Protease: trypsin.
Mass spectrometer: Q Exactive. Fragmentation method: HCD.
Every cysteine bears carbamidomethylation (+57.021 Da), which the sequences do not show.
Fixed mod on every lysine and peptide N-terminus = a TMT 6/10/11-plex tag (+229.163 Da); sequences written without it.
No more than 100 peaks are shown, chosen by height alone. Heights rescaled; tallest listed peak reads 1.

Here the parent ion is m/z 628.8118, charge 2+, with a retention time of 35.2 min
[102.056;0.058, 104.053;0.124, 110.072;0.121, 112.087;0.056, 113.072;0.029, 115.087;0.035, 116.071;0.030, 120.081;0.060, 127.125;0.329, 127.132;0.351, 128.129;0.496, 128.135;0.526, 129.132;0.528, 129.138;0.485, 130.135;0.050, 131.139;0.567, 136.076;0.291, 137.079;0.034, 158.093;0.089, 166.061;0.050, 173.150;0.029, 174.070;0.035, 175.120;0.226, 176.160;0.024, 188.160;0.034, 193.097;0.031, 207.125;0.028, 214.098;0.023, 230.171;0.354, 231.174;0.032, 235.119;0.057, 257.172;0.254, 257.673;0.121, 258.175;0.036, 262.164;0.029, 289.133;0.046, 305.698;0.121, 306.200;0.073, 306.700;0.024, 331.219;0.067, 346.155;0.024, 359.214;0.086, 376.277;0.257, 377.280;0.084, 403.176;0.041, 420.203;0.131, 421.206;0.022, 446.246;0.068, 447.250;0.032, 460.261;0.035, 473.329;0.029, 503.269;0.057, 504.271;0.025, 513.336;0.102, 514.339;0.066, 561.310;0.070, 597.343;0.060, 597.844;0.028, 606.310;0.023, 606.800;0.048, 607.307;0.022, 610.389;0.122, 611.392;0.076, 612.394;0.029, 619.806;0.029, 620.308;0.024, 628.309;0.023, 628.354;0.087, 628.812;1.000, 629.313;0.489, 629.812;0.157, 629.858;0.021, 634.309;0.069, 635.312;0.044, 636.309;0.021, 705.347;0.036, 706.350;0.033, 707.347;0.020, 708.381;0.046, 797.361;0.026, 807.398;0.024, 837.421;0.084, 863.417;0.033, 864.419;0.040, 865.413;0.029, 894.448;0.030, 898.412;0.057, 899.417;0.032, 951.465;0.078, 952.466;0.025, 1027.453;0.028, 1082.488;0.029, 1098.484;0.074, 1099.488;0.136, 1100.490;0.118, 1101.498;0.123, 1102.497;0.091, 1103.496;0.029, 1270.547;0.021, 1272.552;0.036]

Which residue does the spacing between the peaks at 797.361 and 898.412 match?
The step is 101.051; threonine (T) has residue mass 101.048 and matches it.

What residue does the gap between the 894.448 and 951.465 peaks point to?
The gap amounts to 57.017; the matching residue is glycine (G) at residue mass 57.021.

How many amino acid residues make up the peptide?
It has 9 residues.

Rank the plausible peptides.
ETTFEGGMR (confidence 99%)

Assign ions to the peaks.
imm(E) = 102.056, imm(M) = 104.053, imm(R-NH3) = 112.087, imm(F) = 120.081, tag reporter = 127.125, tag reporter = 127.132, tag reporter = 128.129, tag reporter = 128.135, tag reporter = 129.132, tag reporter = 129.138, tag reporter = 130.135, tag reporter = 131.139, y1-NH3 = 158.093, y1 = 175.120, whole tag = 230.171, whole tag 13C = 231.174, y2-NH3 = 289.133, a1 = 331.219, y3-NH3 = 346.155, b1 = 359.214, y4-NH3 = 403.176, y4 = 420.203, y4 13C = 421.206, b2 = 460.261, b3 = 561.310, precursor-H2O(2+) = 619.806, precursor-H2O(2+) 13C = 620.308, precursor(2+) = 628.812, precursor(2+) 13C = 629.313, precursor(2+) 13C2 = 629.812, b4 = 708.381, y7 = 797.361, b5 = 837.421, b6 = 894.448, y8 = 898.412, y8 13C = 899.417, b7 = 951.465, b7 13C = 952.466
Likely co-fragmented peptide: TDGMATGYEDPHK [z=3] - y1 = 376.277, b2 = 446.246, b3 = 503.269, y2 = 513.336, y3 = 610.389, b4 = 634.309, b5 = 705.347, b7 = 863.417, b10 = 1270.547